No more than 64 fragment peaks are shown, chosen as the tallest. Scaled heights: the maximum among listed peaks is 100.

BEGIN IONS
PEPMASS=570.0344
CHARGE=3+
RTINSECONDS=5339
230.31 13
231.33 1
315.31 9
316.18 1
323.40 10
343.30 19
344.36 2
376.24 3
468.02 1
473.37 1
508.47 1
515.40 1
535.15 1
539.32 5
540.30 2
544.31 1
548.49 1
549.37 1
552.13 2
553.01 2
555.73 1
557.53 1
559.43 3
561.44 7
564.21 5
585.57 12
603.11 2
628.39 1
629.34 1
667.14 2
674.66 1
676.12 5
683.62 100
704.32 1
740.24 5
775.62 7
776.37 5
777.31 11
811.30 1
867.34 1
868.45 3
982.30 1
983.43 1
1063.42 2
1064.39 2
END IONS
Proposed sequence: [TMT6plex]-IPVPINAELRK[TMT6plex]
Estimated confidence: 90%
Modified residues: a TMT 6/10/11-plex tag on the N-terminus and a TMT 6/10/11-plex tag on K11; Chemical formula: C73[13C]8H140N18[15N]2O19; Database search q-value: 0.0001; Protein match: B-TFIID TATA-box binding protein associated factor 1 (Btaf1, E9QAE3); Location: 1257-1267; Protein's organism: Mus musculus; Measured neutral mass: 1707.081 Da
What each peak is: y10^2 (683.62); b1 (343.30); y8^2 (585.57); y3^2 (323.40); a1 (315.31); b3 (539.32); prec-H2O^3 (564.21); y1 (376.24); b8 (1063.42); b3 isotope (540.30); b8 isotope (1064.39)

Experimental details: Sample: Mus musculus. Enzymatic digestion was performed using trypsin. Fragmentation method: CID. MS2 resolution: low (0.5 m/z tolerance).